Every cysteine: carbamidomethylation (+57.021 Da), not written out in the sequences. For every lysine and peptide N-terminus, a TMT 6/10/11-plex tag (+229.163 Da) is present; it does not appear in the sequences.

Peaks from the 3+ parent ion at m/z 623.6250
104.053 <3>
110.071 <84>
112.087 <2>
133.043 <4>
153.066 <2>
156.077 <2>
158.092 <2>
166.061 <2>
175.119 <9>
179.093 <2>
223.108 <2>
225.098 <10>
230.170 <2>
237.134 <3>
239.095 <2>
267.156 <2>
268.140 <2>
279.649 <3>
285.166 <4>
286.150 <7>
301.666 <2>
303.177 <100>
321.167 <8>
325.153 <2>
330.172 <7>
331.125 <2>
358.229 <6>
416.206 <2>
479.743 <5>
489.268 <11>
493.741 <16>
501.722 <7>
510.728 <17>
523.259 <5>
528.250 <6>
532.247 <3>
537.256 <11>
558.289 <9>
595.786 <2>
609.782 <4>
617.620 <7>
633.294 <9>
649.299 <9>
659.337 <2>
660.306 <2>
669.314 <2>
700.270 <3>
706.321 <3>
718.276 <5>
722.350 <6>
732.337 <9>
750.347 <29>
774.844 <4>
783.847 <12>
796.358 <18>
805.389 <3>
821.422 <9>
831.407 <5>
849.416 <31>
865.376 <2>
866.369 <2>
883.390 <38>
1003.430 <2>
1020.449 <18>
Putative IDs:
1. GAMCTVHSYTNDQR, probability 99%
Calculated mass: 1867.8508 Da | Error: +1.3 ppm | Backbone bonds with an ion: 11 of 13 | Source protein: Glyceraldehyde-3-phosphate dehydrogenase (gap, A0A6P1ZJK8) | Position in protein: 176-189 | Protein's organism: Oceanidesulfovibrio marinus | Observed mass: 1867.853 Da
Explained peaks:
  303.18 y2
  110.07 H immonium
  883.39 y7
  849.42 b6
  750.35 b5
  1020.45 y8
  796.36 y6
  510.73 y8++
  493.74 b7++
  783.85 b12++
  537.26 b8++
  489.27 b3
  225.10 internal-HS
  732.34 b5-H2O
  821.42 a6
  649.30 b4
  633.29 y5
  175.12 y1
  617.62 precursor-H2O+++
  501.72 y8-H2O++
  286.15 y2-NH3
  528.25 b8-H2O++
  358.23 b2
  722.35 a5
  831.41 b6-H2O
  774.84 b12-H2O++
  133.04 C(cam) immonium
  285.17 y2-H2O
  609.78 b9-H2O++
  532.25 y4
  104.05 M immonium
  237.13 internal-VH
  158.09 y1-NH3
  865.38 y7-H2O
  331.13 internal-TND
  230.17 whole tag
  1003.43 y8-NH3
  660.31 b10-H2O++
  866.37 y7-NH3
  112.09 R-NH3 immonium
  669.31 b10++

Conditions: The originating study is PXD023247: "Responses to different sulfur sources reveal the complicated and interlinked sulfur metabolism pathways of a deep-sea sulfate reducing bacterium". Sample: Oceanidesulfovibrio marinus. Peptides were produced with trypsin as the protease. The spectra come from Q Exactive Plus, and fragmentation was by HCD.